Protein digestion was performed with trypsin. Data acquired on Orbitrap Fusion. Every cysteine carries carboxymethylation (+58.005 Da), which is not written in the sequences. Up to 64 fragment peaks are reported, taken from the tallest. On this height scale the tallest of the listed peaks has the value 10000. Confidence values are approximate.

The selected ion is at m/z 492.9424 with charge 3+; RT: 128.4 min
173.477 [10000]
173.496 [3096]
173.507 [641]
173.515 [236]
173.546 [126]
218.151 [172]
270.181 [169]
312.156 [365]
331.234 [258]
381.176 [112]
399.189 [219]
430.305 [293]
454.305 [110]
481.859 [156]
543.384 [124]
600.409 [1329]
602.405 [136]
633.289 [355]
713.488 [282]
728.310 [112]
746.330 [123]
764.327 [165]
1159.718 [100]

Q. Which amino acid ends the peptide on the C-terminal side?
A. The residue is lysine (K).

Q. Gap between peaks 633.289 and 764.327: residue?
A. The match is methionine (M): gap 131.038, residue mass 131.040.

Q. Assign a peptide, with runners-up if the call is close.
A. FSSPVDMLGIVLAK [99%]

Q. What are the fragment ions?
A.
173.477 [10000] unknown
173.496 [3096] unknown
173.507 [641] unknown
173.515 [236] unknown
173.546 [126] unknown
218.151 [172] y(2)
270.181 [169] unknown
312.156 [365] unknown
331.234 [258] y(3)
381.176 [112] unknown
399.189 [219] unknown
430.305 [293] y(4)
454.305 [110] unknown
481.859 [156] unknown
543.384 [124] y(5)
600.409 [1329] y(6)
602.405 [136] unknown
633.289 [355] b(6)
713.488 [282] y(7)
728.310 [112] unknown
746.330 [123] unknown
764.327 [165] b(7)
1159.718 [100] unknown

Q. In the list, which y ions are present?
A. y2, y3, y4, y5, y6 and y7.